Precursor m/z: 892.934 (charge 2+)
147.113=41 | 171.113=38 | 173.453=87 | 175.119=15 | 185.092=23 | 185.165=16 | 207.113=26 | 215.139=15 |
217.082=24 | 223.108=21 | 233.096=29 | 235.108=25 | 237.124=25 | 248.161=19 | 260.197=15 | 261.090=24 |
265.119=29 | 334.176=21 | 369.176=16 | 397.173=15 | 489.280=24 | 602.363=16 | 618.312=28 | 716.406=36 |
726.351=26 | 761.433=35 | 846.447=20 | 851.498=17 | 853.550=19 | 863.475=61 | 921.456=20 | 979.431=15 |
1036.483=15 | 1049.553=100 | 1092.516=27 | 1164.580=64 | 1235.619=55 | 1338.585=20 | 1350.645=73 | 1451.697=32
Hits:
1) VAYTN[+0.9840]ADWFNIRGEK, probability 0.99
PTMs: deamidation on N5; Calculated monoisotopic mass: 1783.8529 Da; Measured neutral mass: 1783.853 Da; Residues the ladder does not order: V1-A2, R12-E14
Ions assigned:
m/z 1049.553: y8
m/z 1350.645: y11
m/z 1164.580: y9
m/z 863.475: y7
m/z 1235.619: y10
m/z 147.113: y1
m/z 171.113: b2
m/z 716.406: y6
m/z 1451.697: y12
m/z 265.119: int. YT
m/z 618.312: y10++
m/z 726.351: y12++
m/z 207.113: int. AY-CO
m/z 237.124: int. YT-CO
m/z 235.108: int. AY
m/z 489.280: y4
m/z 217.082: int. TN[+0.9840]
m/z 334.176: b3
m/z 846.447: y7-NH3
m/z 602.363: y5

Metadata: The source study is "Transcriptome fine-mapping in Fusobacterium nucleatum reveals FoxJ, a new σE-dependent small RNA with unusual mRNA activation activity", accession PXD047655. The sample was obtained from Fusobacterium nucleatum subsp. nucleatum ATCC 23726. The sample was digested using trypsin. Mass spectrometer Orbitrap Fusion, fragmentation HCD.